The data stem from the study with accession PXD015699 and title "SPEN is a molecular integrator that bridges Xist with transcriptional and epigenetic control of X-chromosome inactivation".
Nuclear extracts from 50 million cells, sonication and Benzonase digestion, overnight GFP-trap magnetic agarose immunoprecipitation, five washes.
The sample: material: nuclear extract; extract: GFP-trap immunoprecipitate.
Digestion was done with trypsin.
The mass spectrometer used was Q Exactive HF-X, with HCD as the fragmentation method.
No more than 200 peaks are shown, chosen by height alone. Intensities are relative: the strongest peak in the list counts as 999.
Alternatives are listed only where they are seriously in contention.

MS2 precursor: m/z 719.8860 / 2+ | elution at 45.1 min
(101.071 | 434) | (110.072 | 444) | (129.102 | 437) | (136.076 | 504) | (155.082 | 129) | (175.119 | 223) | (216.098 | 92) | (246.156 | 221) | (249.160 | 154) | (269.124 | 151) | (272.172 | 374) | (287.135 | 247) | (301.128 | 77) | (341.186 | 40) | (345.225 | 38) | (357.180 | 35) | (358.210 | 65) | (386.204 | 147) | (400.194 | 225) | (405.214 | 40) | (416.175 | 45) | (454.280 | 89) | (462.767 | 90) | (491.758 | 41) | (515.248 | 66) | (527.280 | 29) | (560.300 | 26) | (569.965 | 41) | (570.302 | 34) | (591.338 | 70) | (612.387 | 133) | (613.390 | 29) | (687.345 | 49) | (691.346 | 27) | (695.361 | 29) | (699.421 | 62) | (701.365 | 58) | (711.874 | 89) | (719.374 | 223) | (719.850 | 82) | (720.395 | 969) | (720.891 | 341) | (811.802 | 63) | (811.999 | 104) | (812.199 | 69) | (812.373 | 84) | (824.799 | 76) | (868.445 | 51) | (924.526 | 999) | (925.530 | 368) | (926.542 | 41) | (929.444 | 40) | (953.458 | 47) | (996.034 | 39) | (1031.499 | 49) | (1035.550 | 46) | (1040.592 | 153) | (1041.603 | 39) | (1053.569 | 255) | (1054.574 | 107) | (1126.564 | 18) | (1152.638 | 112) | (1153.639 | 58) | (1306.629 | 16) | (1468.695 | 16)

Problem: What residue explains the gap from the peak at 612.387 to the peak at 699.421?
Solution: The separation is 87.034, consistent with serine (S) at residue mass 87.032.

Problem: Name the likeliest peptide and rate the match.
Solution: ASQVEPQSPGLGLR [0.99]

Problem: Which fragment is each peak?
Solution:
924.526 → y9
101.071 → imm(Q)
925.530 → y9 isotope
1053.569 → y10
287.135 → b3
175.119 → y1
269.124 → b3-18
386.204 → b4
612.387 → y6
1152.638 → y11
1054.574 → y10 isotope
462.767 → y9^2
515.248 → b5
358.210 → a4
699.421 → y7
1153.639 → y11 isotope
1035.550 → y10-18
345.225 → y3
357.180 → internal QVE
613.390 → y6 isotope

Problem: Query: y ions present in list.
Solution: y1, y3, y6, y7, y9, y10 and y11.

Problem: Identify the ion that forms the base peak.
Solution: m/z 924.526 is due to y9, that is, the last 9 residues (PQSPGLGLR), charge 1+.

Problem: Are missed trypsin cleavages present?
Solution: Zero.

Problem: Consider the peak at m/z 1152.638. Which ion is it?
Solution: m/z 1152.638 = y11; the last 11 residues (VEPQSPGLGLR), charge 1+.